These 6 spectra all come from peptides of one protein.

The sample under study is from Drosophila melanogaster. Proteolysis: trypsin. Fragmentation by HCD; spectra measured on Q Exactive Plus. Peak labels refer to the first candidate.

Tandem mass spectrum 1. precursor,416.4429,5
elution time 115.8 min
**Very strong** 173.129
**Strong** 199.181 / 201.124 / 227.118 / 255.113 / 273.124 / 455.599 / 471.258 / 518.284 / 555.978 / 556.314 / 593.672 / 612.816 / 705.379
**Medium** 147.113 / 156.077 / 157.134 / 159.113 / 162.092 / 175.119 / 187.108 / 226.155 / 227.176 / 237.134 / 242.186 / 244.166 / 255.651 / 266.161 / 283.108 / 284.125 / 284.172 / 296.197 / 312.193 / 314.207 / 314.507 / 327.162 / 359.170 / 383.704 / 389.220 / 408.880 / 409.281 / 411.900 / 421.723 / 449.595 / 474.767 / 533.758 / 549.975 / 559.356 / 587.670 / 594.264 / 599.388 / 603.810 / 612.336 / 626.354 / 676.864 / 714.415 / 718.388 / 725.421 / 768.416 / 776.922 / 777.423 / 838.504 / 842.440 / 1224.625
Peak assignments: 612.816 [y11^2] | 471.258 [y8^2] | 556.314 [y15^3 M+1] | 593.672 [y16^3] | 518.284 [y14^3] | 705.379 [y6] | 555.978 [y15^3] | 159.113 [a2] | 187.108 [b2] | 421.723 [y7^2] | 676.864 [y12^2] | 314.207 [internal-SLL] | 603.810 [y11-18^2] | 777.423 [y14^2 M+1] | 284.172 [y2] | 296.197 [internal-SLL-18] | 1224.625 [y11] | 147.113 [y1] | 776.922 [y14^2] | 266.161 [y2-18] | 284.125 [internal-PAD] | 314.507 [y8^3] | 408.880 [y11^3] | 842.440 [y7]
Likeliest peptide: VSLLLSLKPADVHGNLHHK (99%)

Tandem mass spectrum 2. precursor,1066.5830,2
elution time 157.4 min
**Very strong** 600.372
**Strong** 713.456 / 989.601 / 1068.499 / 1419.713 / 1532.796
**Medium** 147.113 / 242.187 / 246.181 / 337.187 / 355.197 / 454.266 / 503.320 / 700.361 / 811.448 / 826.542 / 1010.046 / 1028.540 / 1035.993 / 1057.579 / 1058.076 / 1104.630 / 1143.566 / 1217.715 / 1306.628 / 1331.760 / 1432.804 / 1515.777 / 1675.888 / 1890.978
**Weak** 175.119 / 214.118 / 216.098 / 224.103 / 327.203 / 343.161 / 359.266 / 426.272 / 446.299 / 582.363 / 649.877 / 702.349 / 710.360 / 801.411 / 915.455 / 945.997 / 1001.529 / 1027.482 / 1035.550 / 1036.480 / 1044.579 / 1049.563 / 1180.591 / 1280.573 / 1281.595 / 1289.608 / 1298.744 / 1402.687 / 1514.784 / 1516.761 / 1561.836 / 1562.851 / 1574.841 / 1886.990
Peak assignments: 600.372 [y6] | 1532.796 [b13] | 713.456 [y7] | 1419.713 [b12] | 989.601 [y9] | 1058.076 [prec-17^2] | 1432.804 [y13] | 1104.630 [y10] | 1143.566 [b10] | 1890.978 [y17] | 1057.579 [prec-18^2] | 242.187 [b2] | 454.266 [internal-PGSIV] | 246.181 [y2] | 1331.760 [y12] | 1675.888 [y15] | 826.542 [y8] | 1028.540 [b9] | 1515.777 [b13-17] | 700.361 [b6] | 355.197 [internal-LPGS] | 147.113 [y1] | 1217.715 [y11] | 1306.628 [b11] | 1010.046 [y18^2] | 503.320 [y5] | 1562.851 [y14 M+1] | 582.363 [y6-18] | 343.161 [internal-NLD] | 359.266 [y3] | 1289.608 [b11-17] | 216.098 [internal-SQ] | 446.299 [y4] | 801.411 [b7] | 915.455 [b8] | 945.997 [y17^2] | 1886.990 [b17] | 1561.836 [y14] | 710.360 [b12^2] | 1402.687 [b12-17] | 1514.784 [b13-18] | 1001.529 [y18-17^2]
Likeliest peptide: IKSQNETNLDYILPGSIVK (99%)

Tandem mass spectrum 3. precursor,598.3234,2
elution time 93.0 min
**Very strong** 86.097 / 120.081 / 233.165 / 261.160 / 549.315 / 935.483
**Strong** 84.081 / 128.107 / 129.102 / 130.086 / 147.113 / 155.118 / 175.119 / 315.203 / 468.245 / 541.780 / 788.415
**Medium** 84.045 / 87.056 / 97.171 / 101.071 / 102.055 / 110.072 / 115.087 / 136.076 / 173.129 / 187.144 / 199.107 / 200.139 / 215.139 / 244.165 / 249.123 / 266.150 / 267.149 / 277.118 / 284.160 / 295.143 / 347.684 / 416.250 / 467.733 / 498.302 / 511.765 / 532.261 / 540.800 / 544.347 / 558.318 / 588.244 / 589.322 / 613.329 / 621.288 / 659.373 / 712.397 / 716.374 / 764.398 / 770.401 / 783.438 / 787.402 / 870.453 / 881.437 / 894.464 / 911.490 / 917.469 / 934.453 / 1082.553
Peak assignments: 233.165 [a2] | 86.097 [Imm-L/I] | 120.081 [Imm-F] | 935.483 [y8] | 261.160 [b2] | 468.245 [y8^2] | 129.102 [y1-18] | 541.780 [y9^2] | 147.113 [y1] | 788.415 [y7] | 84.081 [Imm-K-17] | 315.203 [y3] | 130.086 [y1-17] | 659.373 [y6] | 544.347 [y5] | 416.250 [y4] | 267.149 [internal-FF-28] | 84.045 [Imm-E-18] | 1082.553 [y9] | 102.055 [Imm-E] | 277.118 [internal-FE] | 200.139 [y2-18] | 881.437 [b7] | 770.401 [y7-18] | 917.469 [y8-18] | 295.143 [internal-FF] | 199.107 [internal-TP] | 249.123 [internal-FE-28] | 589.322 [prec-18^2]
Likeliest peptide: LFFEDKTPAK (99%)

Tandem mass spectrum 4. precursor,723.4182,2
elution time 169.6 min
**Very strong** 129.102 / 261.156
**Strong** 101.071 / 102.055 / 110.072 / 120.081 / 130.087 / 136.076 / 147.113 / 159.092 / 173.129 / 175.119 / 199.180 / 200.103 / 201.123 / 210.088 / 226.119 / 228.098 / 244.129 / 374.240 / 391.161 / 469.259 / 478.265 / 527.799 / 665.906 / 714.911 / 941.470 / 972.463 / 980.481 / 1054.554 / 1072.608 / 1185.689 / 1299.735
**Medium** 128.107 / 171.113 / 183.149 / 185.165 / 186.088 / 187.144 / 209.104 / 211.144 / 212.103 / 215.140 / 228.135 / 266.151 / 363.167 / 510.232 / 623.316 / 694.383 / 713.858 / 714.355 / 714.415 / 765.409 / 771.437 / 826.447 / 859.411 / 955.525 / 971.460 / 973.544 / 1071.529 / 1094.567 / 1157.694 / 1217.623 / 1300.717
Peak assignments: 129.102 [y1-18] | 261.156 [y2] | 147.113 [y1] | 665.906 [y12^2] | 1072.608 [b10] | 1185.689 [b11] | 478.265 [b9-18^2] | 130.087 [y1-17] | 374.240 [y3] | 244.129 [y2-17] | 714.911 [prec-17^2] | 527.799 [b10-18^2] | 1299.735 [b12] | 1157.694 [a11] | 771.437 [b7] | 714.415 [prec-18^2] | 955.525 [b9-18]
Likeliest peptide: DRLSSVLTTVLNK (98%)

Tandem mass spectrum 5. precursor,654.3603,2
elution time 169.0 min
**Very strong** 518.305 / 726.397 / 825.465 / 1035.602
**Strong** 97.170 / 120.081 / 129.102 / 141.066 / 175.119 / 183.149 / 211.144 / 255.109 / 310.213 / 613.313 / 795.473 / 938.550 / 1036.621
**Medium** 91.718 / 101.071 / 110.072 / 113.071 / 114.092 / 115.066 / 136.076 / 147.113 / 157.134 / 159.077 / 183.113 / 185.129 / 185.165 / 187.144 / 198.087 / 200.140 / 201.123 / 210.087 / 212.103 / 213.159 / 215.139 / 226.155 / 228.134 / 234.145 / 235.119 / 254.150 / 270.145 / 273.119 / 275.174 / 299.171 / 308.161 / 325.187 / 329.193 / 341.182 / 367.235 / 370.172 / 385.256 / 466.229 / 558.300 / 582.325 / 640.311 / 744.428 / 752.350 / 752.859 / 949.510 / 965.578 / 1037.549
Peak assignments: 726.397 [y5] | 825.465 [y6] | 1035.602 [y8] | 518.305 [y8^2] | 613.313 [y4] | 211.144 [internal-PL] | 183.149 [internal-PL-28] | 938.550 [y7] | 175.119 [y1] | 141.066 [b2-18] | 255.109 [b3-18] | 310.213 [internal-PLV] | 385.256 [y3] | 273.119 [b3] | 159.077 [b2] | 325.187 [internal-NPL] | 466.229 [b5-17] | 370.172 [b4] | 212.103 [internal-NP] | 185.165 [internal-LV-28] | 213.159 [internal-LV] | 582.325 [b6]
Likeliest peptide: GTNPLVIC[+125.0477]PIR (99%)

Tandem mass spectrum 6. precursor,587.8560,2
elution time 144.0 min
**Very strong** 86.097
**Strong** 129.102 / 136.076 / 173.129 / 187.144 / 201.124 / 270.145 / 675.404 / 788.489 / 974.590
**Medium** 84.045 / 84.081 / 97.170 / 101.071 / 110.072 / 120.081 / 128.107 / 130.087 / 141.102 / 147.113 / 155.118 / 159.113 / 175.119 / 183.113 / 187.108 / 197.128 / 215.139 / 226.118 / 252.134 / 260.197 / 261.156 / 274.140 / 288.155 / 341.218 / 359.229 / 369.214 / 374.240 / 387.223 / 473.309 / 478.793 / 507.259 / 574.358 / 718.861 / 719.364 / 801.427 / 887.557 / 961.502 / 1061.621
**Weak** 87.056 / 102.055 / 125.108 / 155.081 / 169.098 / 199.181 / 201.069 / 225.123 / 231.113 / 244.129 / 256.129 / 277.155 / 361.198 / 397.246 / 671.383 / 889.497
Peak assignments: 86.097 [Imm-L/I] | 788.489 [y7] | 187.144 [internal-LT-28] | 675.404 [y6] | 974.590 [y9] | 173.129 [a2] | 270.145 [b3-18] | 201.124 [b2] | 129.102 [y1-18] | 147.113 [y1] | 215.139 [internal-LT] | 1061.621 [y10] | 369.214 [b4-18] | 261.156 [y2] | 84.081 [Imm-K-17] | 574.358 [y5] | 187.108 [internal-SV] | 183.113 [b2-18] | 374.240 [y3] | 159.113 [internal-SV-28] | 887.557 [y8] | 130.087 [y1-17] | 387.223 [b4] | 478.793 [y9-18^2] | 359.229 [a4] | 197.128 [internal-LT-18] | 274.140 [internal-SSV] | 288.155 [b3] | 473.309 [y4] | 87.056 [Imm-N] | 256.129 [internal-SSV-18] | 169.098 [internal-SV-18] | 244.129 [y2-17]
Likeliest peptide: LSSVLTTVLNK (99%)

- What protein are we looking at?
  rRNA biogenesis protein RRP5 (Rrp5, Q9VC94).

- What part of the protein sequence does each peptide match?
  VSLLLSLKPADVHGNLHHK (153-171), IKSQNETNLDYILPGSIVK (247-265), GTNPLVICPIR (923-933), LFFEDKTPAK (1067-1076), DRLSSVLTTVLNK (1268-1280), LSSVLTTVLNK (1270-1280).

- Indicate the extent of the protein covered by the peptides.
  Coverage: 72 of 1430 residues, 5%.